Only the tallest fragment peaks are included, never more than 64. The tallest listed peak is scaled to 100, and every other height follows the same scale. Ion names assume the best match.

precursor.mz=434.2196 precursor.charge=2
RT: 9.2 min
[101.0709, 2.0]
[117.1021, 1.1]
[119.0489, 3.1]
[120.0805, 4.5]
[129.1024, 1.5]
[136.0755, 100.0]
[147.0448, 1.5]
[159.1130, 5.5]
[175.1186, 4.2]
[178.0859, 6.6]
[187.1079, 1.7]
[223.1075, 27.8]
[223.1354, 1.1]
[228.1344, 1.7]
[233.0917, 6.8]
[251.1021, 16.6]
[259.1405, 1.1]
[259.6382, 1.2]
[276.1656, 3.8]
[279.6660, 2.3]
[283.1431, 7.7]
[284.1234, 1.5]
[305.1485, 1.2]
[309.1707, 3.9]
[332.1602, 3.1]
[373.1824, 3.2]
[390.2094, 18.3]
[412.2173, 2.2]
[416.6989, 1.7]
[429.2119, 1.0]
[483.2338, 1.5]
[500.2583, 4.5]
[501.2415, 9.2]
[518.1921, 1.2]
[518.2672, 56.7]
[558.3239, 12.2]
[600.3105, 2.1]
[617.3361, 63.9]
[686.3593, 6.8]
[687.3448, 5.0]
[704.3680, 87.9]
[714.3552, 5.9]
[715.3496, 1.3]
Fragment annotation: 175.1186 y1 +R, 276.1656 y2 +T, 390.2094 y3 +N, 518.2672 y4 +Q, 259.6382 y4(2+), 617.3361 y5 +V, 309.1707 y5(2+), 704.3680 y6 +S, 251.1021 b2 +YS, 259.1405 y2-17, 373.1824 y3-17, 500.2583 y4-18, 501.2415 y4-17, 600.3105 y5-17, 686.3593 y6-18, 687.3448 y6-17, 233.0917 b2-18, 332.1602 b3-18, 223.1075 a2, 159.1130 internal-SV-28, 187.1079 internal-SV, 228.1344 internal-VQ, 429.2119 internal-SVQN, 101.0709 imm. Q, 136.0755 imm. Y
Candidate sequences:
1. YSVQNTR (confidence 99%)
Modified residues: none | Molecular formula: C36H58N12O13 | Monoisotopic mass: 866.4246 Da | Matched intensity: 88% | Cleavages seen: 6 of 6 | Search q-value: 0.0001 | Protein's organism: Akkermansia muciniphila

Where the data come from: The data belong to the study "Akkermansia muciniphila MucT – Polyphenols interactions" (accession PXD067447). The sample was obtained from Akkermansia muciniphila ATCC BAA-835. The sample: strain: MucT (ATCC BAA-835); material: cells; medium: basal medium; treatment: vehicle control; time: 21 h. The proteins were cleaved with trypsin. The spectra come from Orbitrap Exploris 480, and fragmentation was by HCD.